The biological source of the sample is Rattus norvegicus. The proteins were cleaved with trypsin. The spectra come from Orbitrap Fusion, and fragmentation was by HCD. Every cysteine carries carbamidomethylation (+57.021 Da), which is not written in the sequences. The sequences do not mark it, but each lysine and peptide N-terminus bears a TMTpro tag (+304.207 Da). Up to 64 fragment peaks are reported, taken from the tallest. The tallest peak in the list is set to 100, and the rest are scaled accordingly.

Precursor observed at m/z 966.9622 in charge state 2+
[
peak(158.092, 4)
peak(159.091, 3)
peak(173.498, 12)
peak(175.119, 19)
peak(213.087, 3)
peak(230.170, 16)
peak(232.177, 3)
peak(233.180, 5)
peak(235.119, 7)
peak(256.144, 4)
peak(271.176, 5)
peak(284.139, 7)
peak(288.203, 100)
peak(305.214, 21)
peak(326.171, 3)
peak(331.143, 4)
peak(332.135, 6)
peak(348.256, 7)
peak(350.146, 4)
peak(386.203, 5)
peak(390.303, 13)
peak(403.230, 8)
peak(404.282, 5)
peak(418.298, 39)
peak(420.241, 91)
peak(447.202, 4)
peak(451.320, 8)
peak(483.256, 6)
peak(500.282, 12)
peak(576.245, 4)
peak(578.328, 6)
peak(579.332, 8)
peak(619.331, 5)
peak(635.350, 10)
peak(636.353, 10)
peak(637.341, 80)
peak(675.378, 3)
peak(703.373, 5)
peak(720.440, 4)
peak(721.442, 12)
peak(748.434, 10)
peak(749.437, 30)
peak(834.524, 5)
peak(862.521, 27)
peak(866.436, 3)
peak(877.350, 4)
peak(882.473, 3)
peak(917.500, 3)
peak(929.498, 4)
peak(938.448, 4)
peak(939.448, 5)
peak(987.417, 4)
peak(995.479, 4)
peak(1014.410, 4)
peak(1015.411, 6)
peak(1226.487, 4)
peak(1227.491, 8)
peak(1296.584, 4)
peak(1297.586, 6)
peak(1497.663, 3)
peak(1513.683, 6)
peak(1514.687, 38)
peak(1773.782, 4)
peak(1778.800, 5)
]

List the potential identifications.
DPWYEWDHPDLR
How sure: near certain, 99%
Other candidates: -

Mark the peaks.
158.092 (y1-NH3), 159.091 (imm. W), 175.119 (y1), 213.087 (internal PD), 235.119 (internal HP), 256.144 (internal PW-CO), 271.176 (y2-NH3), 284.139 (internal PW), 288.203 (y2), 305.214 (tag ion), 326.171 (internal PDL), 350.146 (internal DHP), 386.203 (y3-NH3), 403.230 (y3), 420.241 (b1), 447.202 (internal PWY), 483.256 (y4-NH3), 500.282 (y4), 576.245 (internal PWYE), 619.331 (y5-H2O), 637.341 (y5), 675.378 (a3), 703.373 (b3), 866.436 (b4), 877.350 (internal PWYEWD), 938.448 (y7), 995.479 (b5), 1296.584 (b7), 1297.586 (b7 13C), 1513.683 (y11)

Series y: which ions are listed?
y1, y2, y3, y4, y5, y7 and y11.

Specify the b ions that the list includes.
b1, b3, b4, b5 and b7.

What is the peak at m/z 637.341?
At m/z 637.341: y5, corresponding to the last 5 residues (HPDLR), charge 1+.